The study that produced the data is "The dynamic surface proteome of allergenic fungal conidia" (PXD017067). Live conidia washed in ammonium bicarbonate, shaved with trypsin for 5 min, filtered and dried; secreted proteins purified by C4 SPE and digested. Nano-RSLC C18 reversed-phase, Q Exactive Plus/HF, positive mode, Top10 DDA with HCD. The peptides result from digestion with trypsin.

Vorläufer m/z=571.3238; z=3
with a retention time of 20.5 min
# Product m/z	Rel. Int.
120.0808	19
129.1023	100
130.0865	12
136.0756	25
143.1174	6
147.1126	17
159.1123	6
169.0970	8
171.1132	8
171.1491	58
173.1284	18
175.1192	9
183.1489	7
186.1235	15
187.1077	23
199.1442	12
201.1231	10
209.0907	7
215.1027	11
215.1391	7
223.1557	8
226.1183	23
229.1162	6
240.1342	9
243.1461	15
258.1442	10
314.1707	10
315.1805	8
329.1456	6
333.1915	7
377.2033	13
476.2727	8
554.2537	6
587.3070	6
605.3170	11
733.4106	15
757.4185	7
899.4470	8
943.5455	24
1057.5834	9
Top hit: VVDVNKNPIKEVTEK (very strong, 99%)
Molecular formula: C75H130N20O25
Calculated mass: 1710.9516 Da
Precursor error: -1.2 ppm
Bond coverage: 9 of 14
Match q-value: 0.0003
Ion assignments: 129.1023 = y1-H2O+, 130.0865 = y1-NH3+, 147.1126 = y1+, 171.1491 = a2+, 199.1442 = b2+, 258.1442 = y2-H2O+, 314.1707 = b3+, 329.1456 = int DVN, 377.2033 = y3+, 476.2727 = y4+, 587.3070 = y5-H2O+, 605.3170 = y5+, 733.4106 = y6+, 757.4185 = y13++, 943.5455 = y8+, 1057.5834 = y9+